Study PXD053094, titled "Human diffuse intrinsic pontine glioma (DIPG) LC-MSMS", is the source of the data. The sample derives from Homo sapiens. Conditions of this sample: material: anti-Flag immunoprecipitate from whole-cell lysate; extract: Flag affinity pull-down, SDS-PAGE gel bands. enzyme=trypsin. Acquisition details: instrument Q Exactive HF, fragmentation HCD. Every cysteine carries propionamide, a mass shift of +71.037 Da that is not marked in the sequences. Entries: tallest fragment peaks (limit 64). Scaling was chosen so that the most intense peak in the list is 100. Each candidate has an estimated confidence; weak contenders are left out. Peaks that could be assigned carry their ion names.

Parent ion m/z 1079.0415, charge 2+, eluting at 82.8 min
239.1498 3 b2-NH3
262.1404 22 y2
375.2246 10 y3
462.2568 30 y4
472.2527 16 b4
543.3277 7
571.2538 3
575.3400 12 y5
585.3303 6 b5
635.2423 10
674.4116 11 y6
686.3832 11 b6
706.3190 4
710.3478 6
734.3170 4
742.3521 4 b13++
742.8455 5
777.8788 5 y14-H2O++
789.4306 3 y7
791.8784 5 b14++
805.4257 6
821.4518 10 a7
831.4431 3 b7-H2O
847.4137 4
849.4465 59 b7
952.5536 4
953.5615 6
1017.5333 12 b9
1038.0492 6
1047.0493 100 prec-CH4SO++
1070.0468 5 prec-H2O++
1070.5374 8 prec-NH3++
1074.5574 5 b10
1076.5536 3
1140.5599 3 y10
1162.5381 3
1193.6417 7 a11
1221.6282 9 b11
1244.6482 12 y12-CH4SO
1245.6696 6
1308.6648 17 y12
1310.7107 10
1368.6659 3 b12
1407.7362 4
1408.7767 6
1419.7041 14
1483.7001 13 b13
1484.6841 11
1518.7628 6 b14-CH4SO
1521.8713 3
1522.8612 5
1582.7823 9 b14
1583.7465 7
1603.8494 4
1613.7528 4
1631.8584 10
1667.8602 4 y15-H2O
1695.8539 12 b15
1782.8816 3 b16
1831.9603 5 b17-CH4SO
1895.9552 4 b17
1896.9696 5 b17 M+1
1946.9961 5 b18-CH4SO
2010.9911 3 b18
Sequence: VRTDITYPAGFM(+15.99)DVISIDK (0.90)
Mods: oxidation on M12
Molecular formula: C96H153N23O31S
Theoretical neutral mass: 2156.0824 Da
Error: -6.4 ppm
Share of listed intensity explained: 75%
Source protein: Small ribosomal subunit protein eS4, X isoform (RPS4X, P62701)
Location: 76-94
Species: Homo sapiens